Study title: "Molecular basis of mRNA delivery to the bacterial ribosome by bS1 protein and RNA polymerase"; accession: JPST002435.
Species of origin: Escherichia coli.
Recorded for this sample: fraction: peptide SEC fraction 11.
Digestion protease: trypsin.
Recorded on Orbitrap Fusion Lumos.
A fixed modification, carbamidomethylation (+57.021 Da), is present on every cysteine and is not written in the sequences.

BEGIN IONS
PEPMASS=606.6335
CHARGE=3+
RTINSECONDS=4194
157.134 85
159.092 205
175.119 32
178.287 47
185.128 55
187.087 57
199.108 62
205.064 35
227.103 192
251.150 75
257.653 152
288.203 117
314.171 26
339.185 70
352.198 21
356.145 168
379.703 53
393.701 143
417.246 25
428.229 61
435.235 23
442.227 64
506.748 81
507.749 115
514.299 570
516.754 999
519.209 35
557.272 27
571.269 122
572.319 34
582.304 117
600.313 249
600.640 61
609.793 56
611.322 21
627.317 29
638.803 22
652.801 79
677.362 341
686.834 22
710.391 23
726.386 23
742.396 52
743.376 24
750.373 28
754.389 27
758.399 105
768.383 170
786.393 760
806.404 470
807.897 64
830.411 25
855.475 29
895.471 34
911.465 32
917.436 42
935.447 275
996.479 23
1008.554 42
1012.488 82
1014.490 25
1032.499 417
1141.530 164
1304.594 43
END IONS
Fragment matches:
m/z 516.754: y8(2+)
m/z 786.393: b6
m/z 514.299: y4
m/z 806.404: y6
m/z 1032.499: y8
m/z 677.362: y5
m/z 935.447: y7
m/z 600.313: b5
m/z 159.092: W immonium
m/z 227.103: int(PE)
m/z 768.383: b6-H2O
m/z 356.145: int(PEE)
m/z 1141.530: b9
m/z 257.653: y4(2+)
m/z 393.701: b6(2+)
m/z 571.269: b9(2+)
m/z 288.203: y2
m/z 582.304: b5-H2O
m/z 507.749: y8-H2O(2+)
m/z 758.399: a6
m/z 1012.488: b8
m/z 506.748: b8(2+)
m/z 652.801: b10(2+)
m/z 251.150: b2
m/z 339.185: y5(2+)
m/z 442.227: b7(2+)
m/z 199.108: int(PE-CO)
m/z 609.793: y9(2+)
m/z 1304.594: b10
m/z 917.436: y7-H2O
m/z 519.209: int(PEEY)
m/z 572.319: a5
m/z 175.119: y1
m/z 1014.490: y8-H2O
m/z 417.246: y3
m/z 435.235: b4-H2O
m/z 352.198: b3
Putative peptide: LHTTFWPEEYPEIR (prob. 99%)
Mods: none | Molecular formula: C86H120N20O24 | Intensity explained: 87% | From protein: Alpha-D-glucose 1-phosphate phosphatase YihX (yihX, P0A8Y3) | Stretches of unproven order: L1-H2, T4-F5